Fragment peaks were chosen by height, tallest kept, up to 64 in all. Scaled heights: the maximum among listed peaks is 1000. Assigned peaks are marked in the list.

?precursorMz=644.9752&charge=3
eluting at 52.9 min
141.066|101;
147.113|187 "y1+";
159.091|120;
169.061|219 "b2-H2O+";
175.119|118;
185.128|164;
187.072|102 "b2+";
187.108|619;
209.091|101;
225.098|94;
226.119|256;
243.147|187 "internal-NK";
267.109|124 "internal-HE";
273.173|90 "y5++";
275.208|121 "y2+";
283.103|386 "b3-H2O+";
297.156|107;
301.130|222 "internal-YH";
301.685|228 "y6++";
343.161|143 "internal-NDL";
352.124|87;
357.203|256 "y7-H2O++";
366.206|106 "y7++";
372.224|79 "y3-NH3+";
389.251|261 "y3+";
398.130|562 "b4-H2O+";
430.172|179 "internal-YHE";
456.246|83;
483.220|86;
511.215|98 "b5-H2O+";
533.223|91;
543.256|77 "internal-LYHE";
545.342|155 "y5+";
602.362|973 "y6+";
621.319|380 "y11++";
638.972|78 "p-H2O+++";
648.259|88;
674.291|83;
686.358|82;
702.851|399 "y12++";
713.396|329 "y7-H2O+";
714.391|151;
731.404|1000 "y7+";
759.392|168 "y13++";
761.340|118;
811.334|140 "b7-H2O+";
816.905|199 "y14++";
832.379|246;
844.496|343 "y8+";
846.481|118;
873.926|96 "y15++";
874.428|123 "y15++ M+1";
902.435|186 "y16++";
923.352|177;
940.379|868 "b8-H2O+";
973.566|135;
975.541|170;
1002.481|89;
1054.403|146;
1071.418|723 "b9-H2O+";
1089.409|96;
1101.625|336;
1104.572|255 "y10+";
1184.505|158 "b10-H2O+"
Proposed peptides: {"EGNDLYHEMIEGGVNKK": "99%"}
Molecular formula: C82H129N23O29S
Precursor error: -0.5 ppm
Matched intensity: 72%
Cleavages seen: 14 of 16
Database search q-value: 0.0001
Source protein: ATP synthase subunit beta (atpD, A0A3G8M5E6)
Residues: 189-205
Observed mass: 1931.904 Da

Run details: The sample was taken from Methylocystis hydrogenophila. The study tests whether the type IIa methanotroph Methylocystis sp. strain SC2 can use hydrogen together with methane to raise biomass and protein yield. Cultures were grown at different CH4/O2 ratios with or without added H2, and their proteomes were compared by label-free proteomics. Sample conditions: strain: SC2; material: cells. Proteins were cut into peptides with trypsin. Measurements were performed with Q Exactive as the instrument.